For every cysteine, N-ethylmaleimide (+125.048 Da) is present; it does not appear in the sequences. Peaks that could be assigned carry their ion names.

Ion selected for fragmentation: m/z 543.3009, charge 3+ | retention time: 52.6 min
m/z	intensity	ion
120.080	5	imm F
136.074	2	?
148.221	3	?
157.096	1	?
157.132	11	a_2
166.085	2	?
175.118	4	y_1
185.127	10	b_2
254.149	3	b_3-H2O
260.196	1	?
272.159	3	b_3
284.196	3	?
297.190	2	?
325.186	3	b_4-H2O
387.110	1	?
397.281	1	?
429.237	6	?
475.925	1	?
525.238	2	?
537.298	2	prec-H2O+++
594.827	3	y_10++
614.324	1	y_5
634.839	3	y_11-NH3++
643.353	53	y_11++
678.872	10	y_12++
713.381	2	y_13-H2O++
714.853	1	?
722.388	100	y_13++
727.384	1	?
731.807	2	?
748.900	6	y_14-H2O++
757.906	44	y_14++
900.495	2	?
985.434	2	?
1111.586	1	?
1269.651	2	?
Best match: IASAPSAFLRPVQDR (99%)
Calculated monoisotopic mass: 1626.8842 Da | Mass error: -2.0 ppm | Intensity explained: 87% | Backbone bonds with an ion: 7 of 14 | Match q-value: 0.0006 | Stretches of unproven order: S6-R10, P11-D14

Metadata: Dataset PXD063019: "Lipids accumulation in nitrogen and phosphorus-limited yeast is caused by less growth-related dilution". Species listed for the study: Yarrowia lipolytica and Rhodotorula toruloides. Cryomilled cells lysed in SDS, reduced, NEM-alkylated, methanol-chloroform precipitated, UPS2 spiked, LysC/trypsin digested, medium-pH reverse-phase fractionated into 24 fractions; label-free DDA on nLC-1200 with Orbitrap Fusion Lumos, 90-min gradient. Experimental condition: strain: IFO0880; material: cells; method: label-free data-dependent acquisition, Orbitrap Fusion Lumos. Digestion was done with trypsin. MS2 fragmentation method: HCD.